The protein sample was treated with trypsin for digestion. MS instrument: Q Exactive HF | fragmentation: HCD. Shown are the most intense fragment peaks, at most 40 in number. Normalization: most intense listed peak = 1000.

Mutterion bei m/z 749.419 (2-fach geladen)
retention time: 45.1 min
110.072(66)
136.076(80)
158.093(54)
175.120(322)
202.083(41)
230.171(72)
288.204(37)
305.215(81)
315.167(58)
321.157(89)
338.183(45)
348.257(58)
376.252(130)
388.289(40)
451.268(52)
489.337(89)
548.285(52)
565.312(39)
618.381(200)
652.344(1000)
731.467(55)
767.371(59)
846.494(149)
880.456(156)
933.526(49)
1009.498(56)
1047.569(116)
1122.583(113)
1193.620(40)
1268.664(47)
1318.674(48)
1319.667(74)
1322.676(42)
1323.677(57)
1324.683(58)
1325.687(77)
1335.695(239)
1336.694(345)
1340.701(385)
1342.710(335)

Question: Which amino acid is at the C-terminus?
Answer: It is arginine (R).

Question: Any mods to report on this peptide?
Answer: Yes (a TMTpro tag on the N-terminus).

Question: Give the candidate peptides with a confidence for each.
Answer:
#1 (+304.21)-ALELDSNLYR - confident, 99%

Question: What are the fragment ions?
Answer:
136.08 → Y immonium
158.09 → y1-NH3
175.12 → y1
202.08 → internal SN
305.22 → tag ion
315.17 → internal SNL
321.16 → y2-NH3
338.18 → y2
348.26 → a1
376.25 → b1
451.27 → y3
489.34 → b2
548.29 → y4-NH3
565.31 → y4
618.38 → b3
652.34 → y5
731.47 → b4
767.37 → y6
846.49 → b5
880.46 → y7
933.53 → b6
1009.50 → y8
1047.57 → b7
1122.58 → y9

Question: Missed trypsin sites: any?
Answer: None were missed.

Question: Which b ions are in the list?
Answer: b1, b2, b3, b4, b5, b6 and b7.